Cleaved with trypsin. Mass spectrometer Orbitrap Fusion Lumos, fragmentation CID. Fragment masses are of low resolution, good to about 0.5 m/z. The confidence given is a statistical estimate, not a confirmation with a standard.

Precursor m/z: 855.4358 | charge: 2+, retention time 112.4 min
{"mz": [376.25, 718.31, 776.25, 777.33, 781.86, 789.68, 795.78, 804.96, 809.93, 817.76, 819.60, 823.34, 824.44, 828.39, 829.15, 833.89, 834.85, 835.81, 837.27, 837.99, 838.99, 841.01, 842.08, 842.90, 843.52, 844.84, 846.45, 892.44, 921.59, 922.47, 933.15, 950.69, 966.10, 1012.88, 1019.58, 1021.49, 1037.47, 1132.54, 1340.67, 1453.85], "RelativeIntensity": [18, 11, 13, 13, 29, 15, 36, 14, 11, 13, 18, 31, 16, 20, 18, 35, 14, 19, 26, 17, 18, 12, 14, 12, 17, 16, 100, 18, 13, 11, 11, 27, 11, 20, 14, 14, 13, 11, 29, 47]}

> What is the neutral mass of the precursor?
Taking the proton mass 1.00728 off the m/z and then multiplying by 2 gives 1708.857 Da.

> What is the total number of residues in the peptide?
A total of 13 residues.

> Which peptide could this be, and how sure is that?
[+229.1629]-LDFLTMSSTDLHT
Certainty: near certain, 99%
Runners-up: nothing close

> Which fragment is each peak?
b4 at 718.31 | b12(2+) at 795.78 | b5 at 819.60 | parent-18(2+) at 846.45 | b6 at 950.69 | b7-18 at 1019.58 | b7 at 1037.47 | b10 at 1340.67 | b11 at 1453.85

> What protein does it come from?
UDP-glucuronosyltransferase (Ugt2b34, Q8K154), residues 418 to 430.

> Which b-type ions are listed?
b4, b5, b6, b7, b10, b11 and b12.

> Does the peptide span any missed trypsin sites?
No missed cleavages.

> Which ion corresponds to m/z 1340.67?
The peak at m/z 1340.67 belongs to b10, i.e. the first 10 residues (LDFLTMSSTD), charge 1+.